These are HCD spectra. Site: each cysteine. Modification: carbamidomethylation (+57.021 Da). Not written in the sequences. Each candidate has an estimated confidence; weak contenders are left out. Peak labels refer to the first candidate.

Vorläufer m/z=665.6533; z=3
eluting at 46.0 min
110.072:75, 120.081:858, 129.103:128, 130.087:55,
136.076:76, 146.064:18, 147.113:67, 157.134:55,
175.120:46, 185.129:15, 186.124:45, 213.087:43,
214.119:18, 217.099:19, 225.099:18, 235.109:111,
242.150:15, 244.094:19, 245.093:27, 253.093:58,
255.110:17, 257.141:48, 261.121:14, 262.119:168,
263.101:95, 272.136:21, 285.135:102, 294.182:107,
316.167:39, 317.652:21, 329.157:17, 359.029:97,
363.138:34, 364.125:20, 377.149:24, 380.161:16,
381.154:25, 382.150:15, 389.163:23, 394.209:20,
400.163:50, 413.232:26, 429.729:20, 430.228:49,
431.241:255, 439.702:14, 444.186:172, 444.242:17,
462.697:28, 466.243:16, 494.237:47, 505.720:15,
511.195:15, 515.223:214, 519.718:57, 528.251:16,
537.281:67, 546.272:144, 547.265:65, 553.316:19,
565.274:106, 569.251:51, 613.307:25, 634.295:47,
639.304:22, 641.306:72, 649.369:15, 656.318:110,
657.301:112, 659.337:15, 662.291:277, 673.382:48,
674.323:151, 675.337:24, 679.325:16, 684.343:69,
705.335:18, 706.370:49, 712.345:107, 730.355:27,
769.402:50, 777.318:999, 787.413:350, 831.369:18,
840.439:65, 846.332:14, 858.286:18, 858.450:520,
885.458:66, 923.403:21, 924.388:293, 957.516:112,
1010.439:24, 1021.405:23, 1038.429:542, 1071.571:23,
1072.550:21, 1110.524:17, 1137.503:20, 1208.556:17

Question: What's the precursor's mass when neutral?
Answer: By the relation M = (m/z − 1.00728) × 3, M is 1993.938 Da.

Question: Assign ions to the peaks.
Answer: y1 +K (147.113) | y2 +F (294.182) | y3 +H (431.241) | y4 +D (546.272) | y5 +Q (674.323) | y6 +L (787.413) | y6++ (394.209) | y7 +A (858.450) | y7++ (429.729) | y8 +V (957.516) | y9 +N (1071.571) | b2 +DR (272.136) | b3 +G (329.157) | b4 +D (444.186) | b5 +A (515.223) | b6 +F (662.291) | b7 +D (777.318) | b7++ (389.163) | b8 +F (924.388) | b8++ (462.697) | b9 +N (1038.429) | b9++ (519.718) | b10 +V (1137.503) | b10++ (569.251) | y1-H2O (129.103) | y1-NH3 (130.087) | y3-H2O (413.232) | y5-H2O (656.318) | y5-NH3 (657.301) | y6-H2O (769.402) | y7-H2O (840.439) | b2-NH3 (255.110) | b7-H2O++ (380.161) | b9-NH3 (1021.405) | a6 (634.295) | a9 (1010.439) | int(AL-CO) (157.134) | int(AL) (185.129) | int(NV-CO) (186.124) | int(NV) (214.119) | int(DH-CO) (225.099) | int(LQ) (242.150) | int(QD) (244.094) | int(DH) (253.093) | int(HF-CO) (257.141) | int(FN) (262.119) | int(HF) (285.135) | int(DFN) (377.149) | int(QDH) (381.154) | int(DHF) (400.163) | int(LQDH) (494.237) | H immonium (110.072) | F immonium (120.081)

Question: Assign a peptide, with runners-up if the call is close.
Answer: DRGDAFDFNVALQDHFK - 0.99

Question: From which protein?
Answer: Adaptin ear-binding coat-associated protein 2 (NECAP2, Q9NVZ3), residues 111 to 127.

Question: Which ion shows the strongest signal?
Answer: Peak at m/z 777.318, assigned b7: the first 7 residues (DRGDAFD), charge 1+.

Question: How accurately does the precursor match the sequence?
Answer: The mass error is +4.9 ppm, as the calculated m/z is 665.6500.

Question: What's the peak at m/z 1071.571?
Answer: That peak, m/z 1071.571, is y9: the last 9 residues (NVALQDHFK), charge 1+.